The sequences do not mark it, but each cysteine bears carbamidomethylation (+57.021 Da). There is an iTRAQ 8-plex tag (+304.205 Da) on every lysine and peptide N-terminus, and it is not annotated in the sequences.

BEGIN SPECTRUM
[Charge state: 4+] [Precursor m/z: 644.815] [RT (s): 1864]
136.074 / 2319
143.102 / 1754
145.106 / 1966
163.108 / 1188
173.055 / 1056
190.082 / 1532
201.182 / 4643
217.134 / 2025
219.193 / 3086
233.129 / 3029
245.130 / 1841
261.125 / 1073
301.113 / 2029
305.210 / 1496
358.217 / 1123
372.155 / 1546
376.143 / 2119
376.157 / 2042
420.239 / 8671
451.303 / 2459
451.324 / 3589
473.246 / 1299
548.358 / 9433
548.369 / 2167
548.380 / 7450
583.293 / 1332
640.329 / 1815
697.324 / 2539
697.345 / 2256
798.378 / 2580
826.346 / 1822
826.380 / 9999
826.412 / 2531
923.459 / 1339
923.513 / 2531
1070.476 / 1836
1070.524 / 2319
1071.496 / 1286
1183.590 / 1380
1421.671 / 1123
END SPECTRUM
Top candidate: DYGGEPFIDGQAVPYDPK 0.99
Molecular formula: C104[13C]14H174N26[15N]2O36 | Matched intensity: 40% | Backbone bonds with an ion: 11 of 17 | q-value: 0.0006 | Order not shown by the fragments: D9-V13, P14-D16
Assignments:
imm Y	136.074
internal-DGQ	301.113
whole tag	305.210
b1	420.239
y1	451.324
y2	548.369
b2	583.293
b3	640.329
b4	697.345
b5	826.380
b6	923.459
y5	923.513
b7	1070.524
b8	1183.590

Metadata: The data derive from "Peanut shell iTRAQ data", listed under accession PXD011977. Sample: Arachis hypogaea. Conditions of this sample: run type: fraction series; material: shell; extract: high-pH reversed-phase peptide fraction; itraq channels: mixed treatment conditions. Proteolytic enzyme: trypsin. Data were collected on TripleTOF 5600.